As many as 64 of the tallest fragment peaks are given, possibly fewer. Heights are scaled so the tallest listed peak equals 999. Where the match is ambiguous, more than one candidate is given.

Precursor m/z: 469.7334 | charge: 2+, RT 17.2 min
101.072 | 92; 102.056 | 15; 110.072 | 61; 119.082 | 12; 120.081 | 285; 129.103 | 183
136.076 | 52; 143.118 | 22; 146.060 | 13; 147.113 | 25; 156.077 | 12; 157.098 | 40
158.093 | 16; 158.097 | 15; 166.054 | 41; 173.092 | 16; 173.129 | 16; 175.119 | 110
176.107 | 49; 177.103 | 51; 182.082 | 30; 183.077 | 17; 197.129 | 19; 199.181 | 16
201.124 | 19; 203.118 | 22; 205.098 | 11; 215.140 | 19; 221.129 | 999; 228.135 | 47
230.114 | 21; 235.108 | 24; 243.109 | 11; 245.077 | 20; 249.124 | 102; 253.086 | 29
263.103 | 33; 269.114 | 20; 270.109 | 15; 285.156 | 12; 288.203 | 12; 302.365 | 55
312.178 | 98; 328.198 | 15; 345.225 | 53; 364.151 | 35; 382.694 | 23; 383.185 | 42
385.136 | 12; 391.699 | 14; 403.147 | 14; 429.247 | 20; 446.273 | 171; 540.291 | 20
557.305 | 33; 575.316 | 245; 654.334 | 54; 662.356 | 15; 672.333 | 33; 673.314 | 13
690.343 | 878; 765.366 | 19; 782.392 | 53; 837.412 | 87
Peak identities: imm(E) at 102.056; imm(F) at 120.081; y1-NH3 at 158.093; y1 at 175.119; a2 at 221.129; internal FD-CO at 235.108; internal DE at 245.077; b2 at 249.124; internal FD at 263.103; y2 at 288.203; y3-NH3 at 328.198; y3 at 345.225; b3 at 364.151; internal DETG at 403.147; y4-NH3 at 429.247; y4 at 446.273; y5-H2O at 557.305; y5 at 575.316; y6-H2O at 672.333; y6-NH3 at 673.314; y6 at 690.343; y7 at 837.412
Top hit: TFDETGIR, probability 0.99
Calculated mass: 937.4505 Da; Share of listed intensity explained: 69%; Backbone bonds with an ion: 7 of 7; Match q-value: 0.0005; Neutral mass: 937.452 Da

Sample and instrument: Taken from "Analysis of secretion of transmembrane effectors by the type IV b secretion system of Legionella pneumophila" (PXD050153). This one is from Legionella pneumophila. For digestion, trypsin was used. Fragmentation by HCD; spectra measured on Q Exactive.